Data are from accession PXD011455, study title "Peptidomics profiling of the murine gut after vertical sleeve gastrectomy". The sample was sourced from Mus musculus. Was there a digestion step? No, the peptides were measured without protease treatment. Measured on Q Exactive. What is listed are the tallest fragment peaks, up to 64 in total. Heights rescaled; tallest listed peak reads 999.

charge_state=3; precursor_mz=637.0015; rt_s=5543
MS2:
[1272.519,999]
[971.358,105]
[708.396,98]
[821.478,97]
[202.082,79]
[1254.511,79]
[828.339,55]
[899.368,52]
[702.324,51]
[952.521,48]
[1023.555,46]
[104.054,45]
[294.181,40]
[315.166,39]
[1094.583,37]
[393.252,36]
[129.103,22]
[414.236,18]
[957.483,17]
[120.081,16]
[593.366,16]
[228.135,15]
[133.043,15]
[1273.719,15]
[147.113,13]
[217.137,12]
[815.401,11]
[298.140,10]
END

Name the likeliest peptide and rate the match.
1) SNIVQC[+57.0215]LAAMLDTVVFK [0.99]

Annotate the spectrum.
147.113 → y1
294.181 → y2
393.252 → y3
593.366 → y5
708.396 → y6
821.478 → y7
952.521 → y8
1023.555 → y9
1094.583 → y10
202.082 → b2
315.166 → b3
414.236 → b4
702.324 → b6
815.401 → b7
957.483 → b9
129.103 → y1-H2O
298.140 → b3-NH3
104.054 → imm. M
120.081 → imm. F
133.043 → imm. C(cam)

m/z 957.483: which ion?
That peak, m/z 957.483, is b9: the first 9 residues (SNIVQCLAA), charge 1+.

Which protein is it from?
26S proteasome non-ATPase regulatory subunit 14 (Psmd14, O35593), residues 294 to 310.

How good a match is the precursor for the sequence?
Theoretical m/z = 637.0022, thus error = -1.2 ppm.

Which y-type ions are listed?
y1, y2, y3, y5, y6, y7, y8, y9 and y10.